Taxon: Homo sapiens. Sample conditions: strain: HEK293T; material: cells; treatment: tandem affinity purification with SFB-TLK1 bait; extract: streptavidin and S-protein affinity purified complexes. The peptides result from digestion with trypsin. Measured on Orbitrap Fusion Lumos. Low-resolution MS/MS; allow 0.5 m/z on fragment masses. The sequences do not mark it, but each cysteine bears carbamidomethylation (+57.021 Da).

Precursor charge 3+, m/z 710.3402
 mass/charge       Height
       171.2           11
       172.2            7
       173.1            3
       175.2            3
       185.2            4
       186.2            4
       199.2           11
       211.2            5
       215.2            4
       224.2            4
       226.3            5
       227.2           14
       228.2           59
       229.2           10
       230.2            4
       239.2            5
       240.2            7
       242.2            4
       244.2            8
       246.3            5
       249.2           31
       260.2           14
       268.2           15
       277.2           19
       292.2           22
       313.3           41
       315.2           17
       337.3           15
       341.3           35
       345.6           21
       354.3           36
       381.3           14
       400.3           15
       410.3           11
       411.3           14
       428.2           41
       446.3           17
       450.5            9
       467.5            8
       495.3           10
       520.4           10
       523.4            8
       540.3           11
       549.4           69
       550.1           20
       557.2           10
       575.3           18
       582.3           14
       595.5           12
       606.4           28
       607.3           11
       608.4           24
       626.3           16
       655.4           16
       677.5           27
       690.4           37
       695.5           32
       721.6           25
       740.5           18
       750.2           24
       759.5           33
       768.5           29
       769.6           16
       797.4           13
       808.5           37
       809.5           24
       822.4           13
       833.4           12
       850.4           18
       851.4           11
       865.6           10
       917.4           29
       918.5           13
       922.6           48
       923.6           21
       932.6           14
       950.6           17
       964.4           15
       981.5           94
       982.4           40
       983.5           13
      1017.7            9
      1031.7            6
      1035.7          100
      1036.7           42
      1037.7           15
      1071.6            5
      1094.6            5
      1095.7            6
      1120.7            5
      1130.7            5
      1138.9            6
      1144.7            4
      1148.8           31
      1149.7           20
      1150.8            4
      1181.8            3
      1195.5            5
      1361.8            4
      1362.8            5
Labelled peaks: y2 = 292.2; y8 = 981.5; y9 = 1094.6; y12 = 1361.8; b2 = 171.2; b3 = 228.2; b4 = 341.3; b6 = 495.3; b7 = 655.4; b8 = 768.5; b9 = 865.6; b10 = 922.6; b11 = 1035.7; b12 = 1148.8; b12^2+ = 575.3; y8-NH3 = 964.4; b11-H2O = 1017.7; b12-H2O = 1130.7; a4 = 313.3; a8 = 740.5; b8 iso1 = 769.6; b10 iso1 = 923.6; y8 iso1 = 982.4; b11 iso1 = 1036.7; b12 iso1 = 1149.7
First choice: GLGLPGCIPGLLPENSM(ox)DCI
Certainty: moderate, 65%
Close rivals: GLGLPGCIPGLLP(ox)ENSMDCI (very weak, 35%)
Positional isomers that this scan does not fully resolve.
Organism: Homo sapiens | Measured neutral mass: 2127.999 Da